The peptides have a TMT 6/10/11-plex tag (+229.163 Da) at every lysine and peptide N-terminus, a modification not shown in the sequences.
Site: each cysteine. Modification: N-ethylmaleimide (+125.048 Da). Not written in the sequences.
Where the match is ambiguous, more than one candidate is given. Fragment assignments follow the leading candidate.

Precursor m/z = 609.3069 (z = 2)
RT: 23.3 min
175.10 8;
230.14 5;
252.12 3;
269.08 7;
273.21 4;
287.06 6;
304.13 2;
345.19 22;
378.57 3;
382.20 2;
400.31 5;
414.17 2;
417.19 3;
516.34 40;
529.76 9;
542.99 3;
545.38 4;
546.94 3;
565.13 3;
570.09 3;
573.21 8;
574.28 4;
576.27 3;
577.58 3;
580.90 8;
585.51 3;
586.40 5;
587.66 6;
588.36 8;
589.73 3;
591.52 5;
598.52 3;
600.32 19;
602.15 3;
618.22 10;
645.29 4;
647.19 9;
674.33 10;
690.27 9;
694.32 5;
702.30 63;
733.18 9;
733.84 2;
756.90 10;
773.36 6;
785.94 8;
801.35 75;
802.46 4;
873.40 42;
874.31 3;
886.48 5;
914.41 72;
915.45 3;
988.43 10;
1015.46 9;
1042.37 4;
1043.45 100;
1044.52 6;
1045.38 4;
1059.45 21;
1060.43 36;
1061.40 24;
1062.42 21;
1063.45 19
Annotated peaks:
y1 175.10
y2-NH3 287.06
y2 304.13
b1 345.19
y3 417.19
y4 516.34
a2 545.38
b2 573.21
b2 isotope 574.28
prec-H2O^2+ 600.32
y5 645.29
a3 674.33
b3 702.30
a4 773.36
b4 801.35
b4 isotope 802.46
y6 873.40
y6 isotope 874.31
a5 886.48
b5 914.41
b5 isotope 915.45
a6 1015.46
b6 1043.45
b6 isotope 1044.52
Best match: DCEVIER
Estimated probability: 0.99
Modified residues: only the fixed ones | Monoisotopic mass: 1216.5961 Da | Precursor error: +2.6 ppm | Share of listed intensity explained: 63% | Bonds covered: 6 of 6 | Protein match: Dynamin-1-like protein (Dnm1l, Q8K1M6) | Protein positions: 643-649

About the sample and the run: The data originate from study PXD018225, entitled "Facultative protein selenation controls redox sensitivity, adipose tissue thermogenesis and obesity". Organism(s): Mus musculus. Protein digestion was performed with trypsin. Note that the data were acquired on LTQ Orbitrap Velos with CID fragmentation. MS2 resolution: low (0.5 m/z tolerance).